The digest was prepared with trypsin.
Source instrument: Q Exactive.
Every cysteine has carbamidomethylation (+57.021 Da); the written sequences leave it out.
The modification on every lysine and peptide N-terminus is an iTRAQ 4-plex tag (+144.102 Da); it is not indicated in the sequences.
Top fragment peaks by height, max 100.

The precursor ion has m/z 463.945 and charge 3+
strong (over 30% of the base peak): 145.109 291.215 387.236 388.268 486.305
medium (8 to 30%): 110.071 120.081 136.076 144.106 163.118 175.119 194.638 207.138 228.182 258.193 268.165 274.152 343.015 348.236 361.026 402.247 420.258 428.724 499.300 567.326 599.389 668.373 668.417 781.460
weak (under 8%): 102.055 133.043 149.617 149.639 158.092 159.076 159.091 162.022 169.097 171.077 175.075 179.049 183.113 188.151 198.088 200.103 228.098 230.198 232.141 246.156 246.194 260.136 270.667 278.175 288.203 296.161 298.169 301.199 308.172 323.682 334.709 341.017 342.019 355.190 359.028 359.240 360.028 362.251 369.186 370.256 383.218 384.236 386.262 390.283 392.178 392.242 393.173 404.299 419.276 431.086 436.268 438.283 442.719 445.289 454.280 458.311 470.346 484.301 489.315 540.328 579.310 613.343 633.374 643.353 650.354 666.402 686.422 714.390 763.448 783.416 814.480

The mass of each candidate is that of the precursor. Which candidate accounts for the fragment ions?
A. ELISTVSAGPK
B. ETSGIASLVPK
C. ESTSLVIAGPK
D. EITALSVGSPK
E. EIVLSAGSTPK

Candidate E, EIVLSAGSTPK. b and y ion matches: 7 for A, 4 for B, 5 for C, 5 for D and 11 for E.

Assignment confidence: 0.99
Peak labels: 102.055 [Imm-E], 145.109 [cleaved tag], 194.638 [y2 2+], 246.156 [a1], 274.152 [b1], 291.215 [y1], 359.240 [a2], 370.256 [y2-H2O], 387.236 [b2], 388.268 [y2], 458.311 [a3], 486.305 [b3], 489.315 [y3], 599.389 [b4], 633.374 [y5], 668.417 [b5-H2O], 686.422 [b5], 814.480 [b7]